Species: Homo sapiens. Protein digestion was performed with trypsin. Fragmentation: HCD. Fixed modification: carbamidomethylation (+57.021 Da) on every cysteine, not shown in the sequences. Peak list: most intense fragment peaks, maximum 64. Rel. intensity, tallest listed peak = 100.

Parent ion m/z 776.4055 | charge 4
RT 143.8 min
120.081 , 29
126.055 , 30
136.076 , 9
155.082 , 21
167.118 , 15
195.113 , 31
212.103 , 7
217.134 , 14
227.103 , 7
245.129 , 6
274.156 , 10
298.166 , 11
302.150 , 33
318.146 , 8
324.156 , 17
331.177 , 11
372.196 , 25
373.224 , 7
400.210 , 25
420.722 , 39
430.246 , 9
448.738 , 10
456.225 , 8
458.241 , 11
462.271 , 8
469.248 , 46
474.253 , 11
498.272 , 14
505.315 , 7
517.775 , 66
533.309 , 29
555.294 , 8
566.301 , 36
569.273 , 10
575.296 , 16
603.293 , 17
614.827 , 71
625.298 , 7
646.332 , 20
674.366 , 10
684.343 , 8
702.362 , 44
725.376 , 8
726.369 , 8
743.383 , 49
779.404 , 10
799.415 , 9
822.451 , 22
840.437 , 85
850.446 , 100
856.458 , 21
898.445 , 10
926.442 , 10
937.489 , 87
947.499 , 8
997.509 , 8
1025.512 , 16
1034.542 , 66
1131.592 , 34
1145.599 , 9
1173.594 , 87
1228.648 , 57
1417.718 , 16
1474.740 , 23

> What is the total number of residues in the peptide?
Length: 31 residues.

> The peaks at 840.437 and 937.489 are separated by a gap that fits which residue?
Observed 97.052, residue mass 97.053, matched to proline (P).

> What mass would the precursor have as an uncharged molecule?
3101.593 Da, found by subtracting 1.00728 from the m/z and multiplying the difference by 4.

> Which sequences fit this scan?
GPYPPGPLAPPQ[+0.9840]PFGPGFVPPPPPPPYGPGR, probability 0.90; alternatively GPYPPGPLAPPQPFGPGFVPPPPPPPYGPGR at M+1, probability 0.05
Either deamidation, or the instrument picked a heavier isotope.

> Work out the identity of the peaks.
imm F = 120.081 | imm Y = 136.076 | b2 = 155.082 | int(PP-CO) = 167.118 | int(PP) = 195.113 | int(GPG) = 212.103 | int(PF-CO) = 217.134 | int(PQ[+0.9840]) = 227.103 | int(PF) = 245.129 | int(PFG) = 302.150 | b3 = 318.146 | int(PPQ[+0.9840]) = 324.156 | y7 2+ = 372.196 | y8 2+ = 420.722 | int(PFGPG) = 456.225 | int(PPGPL) = 462.271 | y9 2+ = 469.248 | int(PGFVP) = 498.272 | y10 2+ = 517.775 | int(PPGPLA) = 533.309 | y11 2+ = 566.301 | b6 = 569.273 | int(PFGPGF) = 603.293 | y12 2+ = 614.827 | int(PPQ[+0.9840]PFG) = 625.298 | y6 = 646.332 | y7 = 743.383 | b8 = 779.404 | a9 = 822.451 | y8 = 840.437 | b9 = 850.446 | y9 = 937.489 | b10 = 947.499 | y10 = 1034.542 | y11 = 1131.592 | a12 = 1145.599 | b12 = 1173.594 | y12 = 1228.648 | b14 = 1417.718 | b15 = 1474.740